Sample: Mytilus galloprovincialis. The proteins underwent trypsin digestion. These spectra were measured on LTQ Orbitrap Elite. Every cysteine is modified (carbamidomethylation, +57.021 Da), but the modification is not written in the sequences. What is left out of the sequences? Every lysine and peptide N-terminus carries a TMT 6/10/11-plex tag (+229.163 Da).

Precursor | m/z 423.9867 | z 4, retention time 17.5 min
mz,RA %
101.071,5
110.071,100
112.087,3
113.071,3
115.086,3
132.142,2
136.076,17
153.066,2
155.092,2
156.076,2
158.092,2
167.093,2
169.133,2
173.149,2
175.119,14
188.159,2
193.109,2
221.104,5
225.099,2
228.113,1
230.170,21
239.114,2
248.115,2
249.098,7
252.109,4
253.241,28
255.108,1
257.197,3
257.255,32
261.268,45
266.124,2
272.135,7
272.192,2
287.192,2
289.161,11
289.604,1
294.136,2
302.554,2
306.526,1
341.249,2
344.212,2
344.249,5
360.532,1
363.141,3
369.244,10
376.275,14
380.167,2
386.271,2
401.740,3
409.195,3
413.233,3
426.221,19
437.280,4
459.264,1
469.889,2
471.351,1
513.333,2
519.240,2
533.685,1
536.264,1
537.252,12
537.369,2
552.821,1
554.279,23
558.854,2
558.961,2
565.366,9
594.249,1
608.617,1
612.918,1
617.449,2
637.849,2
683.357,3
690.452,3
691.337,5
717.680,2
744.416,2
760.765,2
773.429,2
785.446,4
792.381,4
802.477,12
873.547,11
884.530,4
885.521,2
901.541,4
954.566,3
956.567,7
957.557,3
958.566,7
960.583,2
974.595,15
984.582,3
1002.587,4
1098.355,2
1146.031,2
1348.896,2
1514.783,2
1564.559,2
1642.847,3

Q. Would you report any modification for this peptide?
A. None to report.

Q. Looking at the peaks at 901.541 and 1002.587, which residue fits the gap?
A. The step is 101.046; threonine (T) has residue mass 101.048 and matches it.

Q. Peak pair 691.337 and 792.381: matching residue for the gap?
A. The separation is 101.044, consistent with threonine (T) at residue mass 101.048.

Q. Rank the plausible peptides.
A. RPVYGVTHQHNR (99%)

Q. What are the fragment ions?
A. 110.071 is immonium H, 554.279 is y4, 230.170 is intact tag, 426.221 is y3, 136.076 is immonium Y, 974.595 is a7, 175.119 is y1, 537.252 is y4-NH3, 802.477 is b5, 873.547 is a6, 289.161 is y2, 565.366 is b3-NH3, 272.135 is y2-NH3, 221.104 is internal TH-H2O, 691.337 is y5, 101.071 is immonium Q, 1002.587 is b7, 785.446 is b5-NH3, 901.541 is b6, 792.381 is y6, 252.109 is internal HN, 112.087 is immonium R-NH3, 409.195 is y3-NH3, 401.740 is b5^2, 984.582 is b7-H2O, 158.092 is y1-NH3, 266.124 is internal HQ, 380.167 is internal QHN, 386.271 is b1, 239.114 is internal TH

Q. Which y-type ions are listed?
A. y1, y2, y3, y4, y5 and y6.

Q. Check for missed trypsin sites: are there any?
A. No missed sites.

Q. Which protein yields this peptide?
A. Uncharacterized protein (MGAL_10B089235, A0A8B6E081), residues 147 to 158.

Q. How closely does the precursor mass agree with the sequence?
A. Theory gives m/z 423.9866; the error is then +0.3 ppm.